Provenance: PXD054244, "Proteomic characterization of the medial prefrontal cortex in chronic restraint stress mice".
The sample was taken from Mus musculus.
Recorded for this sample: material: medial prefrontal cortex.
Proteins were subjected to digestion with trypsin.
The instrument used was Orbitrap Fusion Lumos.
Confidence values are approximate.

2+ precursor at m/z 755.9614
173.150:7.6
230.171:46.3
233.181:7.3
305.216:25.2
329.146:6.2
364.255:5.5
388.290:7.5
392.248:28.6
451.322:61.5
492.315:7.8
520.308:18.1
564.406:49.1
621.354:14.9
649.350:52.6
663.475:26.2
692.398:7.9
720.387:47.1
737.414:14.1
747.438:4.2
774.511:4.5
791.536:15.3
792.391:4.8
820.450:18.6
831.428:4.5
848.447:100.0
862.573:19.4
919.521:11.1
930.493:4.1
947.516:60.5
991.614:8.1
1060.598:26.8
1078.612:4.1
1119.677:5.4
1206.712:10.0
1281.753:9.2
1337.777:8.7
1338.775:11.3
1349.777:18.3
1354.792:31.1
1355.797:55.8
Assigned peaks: 451.322 [y1]; 564.406 [y2]; 663.475 [y3]; 791.536 [y4]; 862.573 [y5]; 991.614 [y6]; 1119.677 [y7]; 392.248 [b1]; 520.308 [b2]; 649.350 [b3]; 720.387 [b4]; 848.447 [b5]; 947.516 [b6]; 1060.598 [b7]; 774.511 [y4-NH3]; 831.428 [b5-NH3]; 930.493 [b6-NH3]; 364.255 [a1]; 492.315 [a2]; 621.354 [a3]; 820.450 [a5]; 919.521 [a6]; 329.146 [int(QEA)]; 305.216 [tag ion]
Suggested sequence: [TMTpro]-SQEAQVLK[TMTpro]
Match probability: 99%
Other candidates: nothing close
Modifications: a TMTpro tag on the N-terminus and a TMTpro tag on K8
Theoretical neutral mass: 1509.9012 Da
Intensity explained: 71%
Backbone bonds with an ion: 7 of 7
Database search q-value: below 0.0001
Precursor neutral mass: 1509.908 Da